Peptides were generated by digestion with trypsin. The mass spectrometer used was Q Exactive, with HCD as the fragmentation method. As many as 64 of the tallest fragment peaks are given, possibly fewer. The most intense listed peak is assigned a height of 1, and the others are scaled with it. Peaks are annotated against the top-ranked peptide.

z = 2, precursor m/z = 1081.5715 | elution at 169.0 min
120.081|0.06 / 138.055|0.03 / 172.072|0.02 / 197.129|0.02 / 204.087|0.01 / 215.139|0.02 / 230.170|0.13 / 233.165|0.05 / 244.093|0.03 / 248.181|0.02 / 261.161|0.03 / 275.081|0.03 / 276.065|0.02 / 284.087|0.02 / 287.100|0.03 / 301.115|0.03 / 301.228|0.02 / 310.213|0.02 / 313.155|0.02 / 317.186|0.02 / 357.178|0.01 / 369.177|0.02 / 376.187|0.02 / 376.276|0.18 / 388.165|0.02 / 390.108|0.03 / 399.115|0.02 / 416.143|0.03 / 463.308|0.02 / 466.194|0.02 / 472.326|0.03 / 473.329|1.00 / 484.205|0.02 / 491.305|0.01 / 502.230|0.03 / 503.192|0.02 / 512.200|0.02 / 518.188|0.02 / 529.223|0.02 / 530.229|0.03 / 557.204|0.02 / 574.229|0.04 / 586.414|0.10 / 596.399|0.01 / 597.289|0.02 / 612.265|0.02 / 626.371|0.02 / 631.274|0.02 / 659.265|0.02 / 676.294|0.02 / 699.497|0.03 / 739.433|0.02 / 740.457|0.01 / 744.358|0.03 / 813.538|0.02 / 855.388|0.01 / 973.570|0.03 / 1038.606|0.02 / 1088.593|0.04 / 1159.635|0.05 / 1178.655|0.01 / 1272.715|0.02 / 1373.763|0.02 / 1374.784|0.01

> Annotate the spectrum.
- 376.276: y1 +K[TMT6plex]
- 473.329: y2 +P
- 586.414: y3 +L
- 699.497: y4 +L
- 813.538: y5 +N
- 973.570: y6 +C[Carbamidomethyl]
- 1088.593: y7 +D
- 1159.635: y8 +A
- 1272.715: y9 +L
- 1373.763: y10 +T
- 261.161: b2 +FL
- 376.187: b3 +D
- 676.294: b6 +GNE
- 530.229: b5-NH3
- 659.265: b6-NH3
- 233.165: a2
- 172.072: int GN
- 197.129: int LT-H2O
- 215.139: int LT
- 244.093: int NE
- 275.081: int C[Carbamidomethyl]N
- 276.065: int DC[Carbamidomethyl]
- 287.100: int DGN
- 301.115: int GNE
- 357.178: int NEL
- 388.165: int C[Carbamidomethyl]NL
- 390.108: int DC[Carbamidomethyl]N
- 416.143: int DGNE
- 503.192: int DC[Carbamidomethyl]NL
- 120.081: imm. F
- 230.170: whole tag

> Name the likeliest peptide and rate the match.
FLDGNELTLADC[Carbamidomethyl]NLLPK[TMT6plex]
Confidence in the match: near certain

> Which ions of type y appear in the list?
y1, y2, y3, y4, y5, y6, y7, y8, y9 and y10.